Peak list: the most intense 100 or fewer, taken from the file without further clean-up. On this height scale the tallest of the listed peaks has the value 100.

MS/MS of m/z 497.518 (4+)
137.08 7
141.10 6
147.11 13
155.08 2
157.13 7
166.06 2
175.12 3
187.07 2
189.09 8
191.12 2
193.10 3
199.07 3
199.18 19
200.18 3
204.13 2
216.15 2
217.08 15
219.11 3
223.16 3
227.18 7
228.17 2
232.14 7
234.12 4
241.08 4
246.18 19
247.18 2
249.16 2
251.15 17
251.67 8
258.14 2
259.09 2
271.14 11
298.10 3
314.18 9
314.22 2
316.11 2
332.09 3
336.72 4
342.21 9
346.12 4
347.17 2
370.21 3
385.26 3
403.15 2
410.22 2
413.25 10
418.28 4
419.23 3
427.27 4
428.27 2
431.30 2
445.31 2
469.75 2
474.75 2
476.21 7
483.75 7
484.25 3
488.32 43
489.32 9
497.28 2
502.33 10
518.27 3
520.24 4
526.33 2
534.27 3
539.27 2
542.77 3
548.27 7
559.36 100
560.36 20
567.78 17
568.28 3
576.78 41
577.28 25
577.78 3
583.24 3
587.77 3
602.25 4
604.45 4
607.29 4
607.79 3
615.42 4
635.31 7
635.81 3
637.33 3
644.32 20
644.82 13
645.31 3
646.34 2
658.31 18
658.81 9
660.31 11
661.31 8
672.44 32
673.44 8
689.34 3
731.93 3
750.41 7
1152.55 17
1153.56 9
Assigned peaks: [(559.36, "y4"), (488.32, "y3"), (576.78, "b10 2+"), (672.44, "y5"), (577.28, "b10 2+ iso1"), (560.36, "y4 iso1"), (246.18, "y2"), (658.31, "b11 2+"), (567.78, "b10-H2O 2+"), (1152.55, "b10"), (251.15, "b2"), (217.08, "int. SE"), (147.11, "y1"), (413.25, "int. AK[GG]V"), (314.18, "int. AK[GG]"), (1153.56, "b10 iso1"), (489.32, "y3 iso1"), (658.81, "b11 2+ iso1"), (342.21, "int. K[GG]V"), (189.09, "int. SE-CO"), (673.44, "y5 iso1"), (750.41, "b6"), (548.27, "b9 2+"), (483.75, "b8 2+"), (336.72, "y5 2+"), (427.27, "int. LAK[GG]"), (241.08, "int. EE-H2O"), (346.12, "int. SEE"), (484.25, "b8 2+ iso1"), (577.78, "b10 2+ iso2"), (637.33, "b5"), (223.16, "a2"), (419.23, "b7 2+"), (298.10, "int. EEG-H2O"), (199.07, "int. SE-H2O"), (568.28, "b10-H2O 2+ iso1"), (474.75, "b8-H2O 2+"), (187.07, "int. EG"), (228.17, "y2-H2O"), (526.33, "int. LAK[GG]V"), (428.27, "int. LAK[GG] iso1"), (259.09, "int. EE"), (316.11, "int. EEG"), (314.22, "int. K[GG]V-CO"), (410.22, "b7-H2O 2+"), (403.15, "int. SEEG"), (247.18, "y2 iso1"), (258.14, "int. KE")]
Candidate: LHKEELSEEGYLAK[GG]VK
Reliability: 99%
Modifications: a diglycine remnant of ubiquitin on K14
Share of listed intensity explained: 68%
Backbone bonds with an ion: 12 of 15
Protein: DNA (cytosine-5)-methyltransferase 1 (Dnmt1, P13864)
Position in protein: 68-83
Observed mass: 1986.043 Da
Order not shown by the fragments: L1-H2, K3-E5

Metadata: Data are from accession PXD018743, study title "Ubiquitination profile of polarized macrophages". The sample is from Mus musculus. Experimental condition: material: macrophages; treatment: interleukin-4; extract: K-ε-GG ubiquitin remnant peptide enrichment. The peptides come from proteins digested with trypsin. Tandem mass spectra were obtained on Q Exactive by means of HCD fragmentation.